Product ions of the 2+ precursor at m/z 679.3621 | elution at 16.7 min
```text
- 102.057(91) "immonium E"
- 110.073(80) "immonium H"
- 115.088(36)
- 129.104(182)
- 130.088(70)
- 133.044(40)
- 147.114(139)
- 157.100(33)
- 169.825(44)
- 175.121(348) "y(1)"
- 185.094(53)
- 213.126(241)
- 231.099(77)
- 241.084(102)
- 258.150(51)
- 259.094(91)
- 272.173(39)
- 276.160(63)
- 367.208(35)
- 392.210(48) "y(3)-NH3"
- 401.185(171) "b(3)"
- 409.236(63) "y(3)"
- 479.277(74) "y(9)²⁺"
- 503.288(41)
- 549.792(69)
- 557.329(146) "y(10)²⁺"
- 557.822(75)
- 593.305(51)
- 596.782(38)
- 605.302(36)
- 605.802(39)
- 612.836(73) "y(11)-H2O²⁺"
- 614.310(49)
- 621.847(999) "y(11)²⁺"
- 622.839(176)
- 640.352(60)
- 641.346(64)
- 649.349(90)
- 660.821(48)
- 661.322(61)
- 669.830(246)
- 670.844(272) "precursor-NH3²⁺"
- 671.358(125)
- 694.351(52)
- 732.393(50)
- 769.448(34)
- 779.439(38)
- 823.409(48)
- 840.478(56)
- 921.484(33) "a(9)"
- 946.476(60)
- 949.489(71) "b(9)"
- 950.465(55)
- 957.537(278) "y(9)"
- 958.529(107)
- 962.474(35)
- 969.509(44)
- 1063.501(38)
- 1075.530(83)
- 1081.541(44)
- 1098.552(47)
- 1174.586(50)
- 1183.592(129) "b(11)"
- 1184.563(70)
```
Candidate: DERPGPSPLPHR, probability 45%

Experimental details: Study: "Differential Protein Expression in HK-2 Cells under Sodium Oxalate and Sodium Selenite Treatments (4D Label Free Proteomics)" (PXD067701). The sample was sourced from Homo sapiens. Human proximal tubular HK-2 cells were exposed to sodium oxalate (with sodium selenite also studied) to investigate oxalate-induced injury and ferroptosis by label-free proteomics. These runs hold untreated HK-2 cells and sodium oxalate-treated cells, three replicates each. Sample details: strain: HK-2; material: cells. The digest was prepared with trypsin. Instrument = Q Exactive; fragmentation = HCD.